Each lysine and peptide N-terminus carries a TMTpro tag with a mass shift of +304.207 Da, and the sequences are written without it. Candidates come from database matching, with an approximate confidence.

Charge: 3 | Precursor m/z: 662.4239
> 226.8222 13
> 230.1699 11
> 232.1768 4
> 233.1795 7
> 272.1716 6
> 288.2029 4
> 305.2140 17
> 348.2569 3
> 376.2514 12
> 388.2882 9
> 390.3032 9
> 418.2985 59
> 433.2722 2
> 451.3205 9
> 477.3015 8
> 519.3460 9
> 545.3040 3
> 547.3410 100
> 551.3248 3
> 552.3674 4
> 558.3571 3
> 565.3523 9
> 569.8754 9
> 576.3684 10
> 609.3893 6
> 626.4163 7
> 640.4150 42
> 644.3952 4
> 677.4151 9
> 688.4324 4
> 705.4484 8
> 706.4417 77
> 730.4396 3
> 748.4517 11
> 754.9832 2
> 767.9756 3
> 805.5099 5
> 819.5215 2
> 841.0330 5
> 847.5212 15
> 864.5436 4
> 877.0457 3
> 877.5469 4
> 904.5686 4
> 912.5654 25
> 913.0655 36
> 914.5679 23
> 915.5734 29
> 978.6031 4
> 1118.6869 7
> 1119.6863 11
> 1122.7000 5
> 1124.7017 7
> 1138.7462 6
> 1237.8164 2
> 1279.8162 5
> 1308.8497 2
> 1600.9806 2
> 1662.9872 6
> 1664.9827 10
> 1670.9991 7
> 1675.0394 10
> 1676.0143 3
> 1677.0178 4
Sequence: ATVTAVKPGTK
Confidence: 99%
Formula: C71[13C]21H160N16[15N]6O24
Calculated monoisotopic mass: 1984.2502 Da
Cleavages seen: 10 of 10
Protein: Peptidase T (pepT, Q6MJ83)
Protein positions: 66-76
Neutral mass: 1984.250 Da
Residues the ladder does not order: none
Annotated peaks:
m/z 451.3205: y1 +K
m/z 552.3674: y2 +T
m/z 609.3893: y3 +G
m/z 706.4417: y4 +P
m/z 1138.7462: y5 +K
m/z 569.8754: y5++
m/z 1237.8164: y6 +V
m/z 1308.8497: y7 +A
m/z 705.4484: y8++ +T
m/z 754.9832: y9++ +V
m/z 805.5099: y10++ +T
m/z 376.2514: b1 +A
m/z 477.3015: b2 +T
m/z 576.3684: b3 +V
m/z 677.4151: b4 +T
m/z 748.4517: b5 +A
m/z 847.5212: b6 +V
m/z 1279.8162: b7 +K
m/z 640.4150: b7++
m/z 767.9756: b10++ +PGT
m/z 688.4324: y4-H2O
m/z 558.3571: b3-H2O
m/z 730.4396: b5-H2O
m/z 348.2569: a1
m/z 819.5215: a6
m/z 305.2140: whole tag

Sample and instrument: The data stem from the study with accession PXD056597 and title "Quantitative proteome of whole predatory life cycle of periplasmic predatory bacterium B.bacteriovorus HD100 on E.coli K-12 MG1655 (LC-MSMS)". Source organism: Bdellovibrio bacteriovorus HD100. The sample: strain: HD100 and K-12 MG1655; material: cell pellet; genotype: wild type; medium: Ca/HEPES buffer. The digestion used trypsin. The mass spectrometer used for acquisition was Orbitrap Fusion Lumos.